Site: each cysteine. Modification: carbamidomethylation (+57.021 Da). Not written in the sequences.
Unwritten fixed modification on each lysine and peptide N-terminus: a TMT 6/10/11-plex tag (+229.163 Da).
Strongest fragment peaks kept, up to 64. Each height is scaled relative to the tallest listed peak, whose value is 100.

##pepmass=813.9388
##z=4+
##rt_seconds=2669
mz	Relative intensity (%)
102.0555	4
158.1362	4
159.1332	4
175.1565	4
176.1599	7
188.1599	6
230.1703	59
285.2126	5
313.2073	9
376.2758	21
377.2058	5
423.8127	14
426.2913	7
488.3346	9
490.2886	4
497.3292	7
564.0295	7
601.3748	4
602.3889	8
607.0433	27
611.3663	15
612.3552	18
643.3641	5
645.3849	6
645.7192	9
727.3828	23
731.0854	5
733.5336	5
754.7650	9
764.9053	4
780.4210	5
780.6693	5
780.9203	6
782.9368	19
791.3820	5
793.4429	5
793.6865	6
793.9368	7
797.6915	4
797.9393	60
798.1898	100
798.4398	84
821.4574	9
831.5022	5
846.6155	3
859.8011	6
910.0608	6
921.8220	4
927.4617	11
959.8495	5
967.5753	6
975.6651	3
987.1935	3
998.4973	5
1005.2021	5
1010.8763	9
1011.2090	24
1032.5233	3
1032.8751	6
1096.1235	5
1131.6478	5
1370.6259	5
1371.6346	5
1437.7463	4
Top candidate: M[Oxidation]LADDAEAGAEDEKEVEELKK, 99%
Chemical formula: C128[13C]16H238N28[15N]4O49S; Monoisotopic mass: 3251.7254 Da; Mass error: +0.2 ppm; Intensity explained: 75%; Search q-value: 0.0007; From protein: Zinc finger CCCH domain-containing protein 4 (Zc3h4, Q6ZPZ3); Location: 480-500; Organism: Mus musculus; Neutral mass: 3251.726 Da; Order not shown by the fragments: A3-D4, A6-E7, G9-E11, K14-E15, V16-E17
Peak annotations:
ion	m/z
Imm-E	102.0555
cleaved tag	230.1703
y1	376.2758
b1	377.2058
y3++	423.8127
b2-CH4SO	426.2913
y4++	488.3346
b2	490.2886
b3-CH4SO	497.3292
y8+++	564.0295
y6++	602.3889
y9+++	607.0433
b4-CH4SO	612.3552
y10+++	645.3849
y10+++ iso1	645.7192
b5-CH4SO	727.3828
y13+++	731.0854
y2	733.5336
y14+++	754.7650
b5	791.3820
p-CH4SO++++	797.9393
p-CH4SO++++ iso1	798.1898
p-CH4SO++++ iso2	798.4398
y16+++	821.4574
y3	846.6155
y17+++	859.8011
y9++	910.0608
y19+++	921.8220
b7-CH4SO	927.4617
y10++	967.5753
y4	975.6651
b8-CH4SO	998.4973
y13++	1096.1235
y14++	1131.6478
b12-CH4SO	1370.6259
b12-CH4SO iso1	1371.6346

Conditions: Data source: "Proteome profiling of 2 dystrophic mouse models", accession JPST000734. The sample analysed here came from Mus musculus. The sample: strain: C57BL/6 background; material: tibialis anterior muscle; health: mixed: healthy and Duchenne muscular dystrophy models; time: 16 weeks of age; multiplexed genotypes: wild type, mdx, mdx52 (3 mice each); fraction: IEF fraction 25. For digestion, trypsin was used. Measured on Q Exactive (HCD).